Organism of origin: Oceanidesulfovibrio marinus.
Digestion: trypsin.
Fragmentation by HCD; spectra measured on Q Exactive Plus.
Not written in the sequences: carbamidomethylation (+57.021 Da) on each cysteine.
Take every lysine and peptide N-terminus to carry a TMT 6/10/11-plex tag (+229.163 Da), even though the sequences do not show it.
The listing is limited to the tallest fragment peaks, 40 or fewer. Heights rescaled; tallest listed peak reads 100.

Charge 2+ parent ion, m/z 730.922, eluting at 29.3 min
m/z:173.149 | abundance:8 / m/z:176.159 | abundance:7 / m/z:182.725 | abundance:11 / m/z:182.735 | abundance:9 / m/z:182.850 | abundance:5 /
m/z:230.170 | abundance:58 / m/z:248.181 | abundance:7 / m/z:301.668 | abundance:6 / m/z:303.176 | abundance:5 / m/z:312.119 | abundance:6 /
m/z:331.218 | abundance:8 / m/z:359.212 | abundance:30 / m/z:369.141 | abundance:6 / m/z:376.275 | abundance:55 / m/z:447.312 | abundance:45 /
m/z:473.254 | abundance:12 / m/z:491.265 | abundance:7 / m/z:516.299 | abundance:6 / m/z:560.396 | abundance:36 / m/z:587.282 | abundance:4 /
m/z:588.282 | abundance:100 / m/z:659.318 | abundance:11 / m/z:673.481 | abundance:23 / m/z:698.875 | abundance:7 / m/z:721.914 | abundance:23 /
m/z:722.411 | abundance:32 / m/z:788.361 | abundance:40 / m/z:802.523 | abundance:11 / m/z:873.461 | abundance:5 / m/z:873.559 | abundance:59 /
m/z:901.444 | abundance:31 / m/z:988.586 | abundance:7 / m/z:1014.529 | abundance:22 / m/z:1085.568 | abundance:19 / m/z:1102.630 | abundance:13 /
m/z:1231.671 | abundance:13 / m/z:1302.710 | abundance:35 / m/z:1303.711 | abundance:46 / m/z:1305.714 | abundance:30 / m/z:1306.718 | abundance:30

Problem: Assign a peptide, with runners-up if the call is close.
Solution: ENDAEILAK
Reliability: confident

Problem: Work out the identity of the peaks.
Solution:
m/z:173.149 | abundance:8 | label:? / m/z:176.159 | abundance:7 | label:? / m/z:182.725 | abundance:11 | label:? / m/z:182.735 | abundance:9 | label:? / m/z:182.850 | abundance:5 | label:? /
m/z:230.170 | abundance:58 | label:whole tag / m/z:248.181 | abundance:7 | label:? / m/z:301.668 | abundance:6 | label:? / m/z:303.176 | abundance:5 | label:? / m/z:312.119 | abundance:6 | label:? /
m/z:331.218 | abundance:8 | label:a1+ / m/z:359.212 | abundance:30 | label:b1+ / m/z:369.141 | abundance:6 | label:? / m/z:376.275 | abundance:55 | label:y1+ / m/z:447.312 | abundance:45 | label:y2+ /
m/z:473.254 | abundance:12 | label:b2+ / m/z:491.265 | abundance:7 | label:? / m/z:516.299 | abundance:6 | label:? / m/z:560.396 | abundance:36 | label:y3+ / m/z:587.282 | abundance:4 | label:? /
m/z:588.282 | abundance:100 | label:b3+ / m/z:659.318 | abundance:11 | label:b4+ / m/z:673.481 | abundance:23 | label:y4+ / m/z:698.875 | abundance:7 | label:? / m/z:721.914 | abundance:23 | label:precursor-H2O++ /
m/z:722.411 | abundance:32 | label:precursor-NH3++ / m/z:788.361 | abundance:40 | label:b5+ / m/z:802.523 | abundance:11 | label:y5+ / m/z:873.461 | abundance:5 | label:? / m/z:873.559 | abundance:59 | label:y6+ /
m/z:901.444 | abundance:31 | label:b6+ / m/z:988.586 | abundance:7 | label:y7+ / m/z:1014.529 | abundance:22 | label:b7+ / m/z:1085.568 | abundance:19 | label:b8+ / m/z:1102.630 | abundance:13 | label:y8+ /
m/z:1231.671 | abundance:13 | label:? / m/z:1302.710 | abundance:35 | label:? / m/z:1303.711 | abundance:46 | label:? / m/z:1305.714 | abundance:30 | label:? / m/z:1306.718 | abundance:30 | label:?

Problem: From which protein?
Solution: Sigma-54-dependent Fis family transcriptional regulator (E8L03_20155, A0ABX6NMZ3), residues 326 to 334.

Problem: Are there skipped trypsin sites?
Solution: No missed cleavages.

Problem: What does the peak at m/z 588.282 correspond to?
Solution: m/z 588.282: b3+, the first 3 residues (END), charge 1+.

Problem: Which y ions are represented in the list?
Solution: y1, y2, y3, y4, y5, y6, y7 and y8.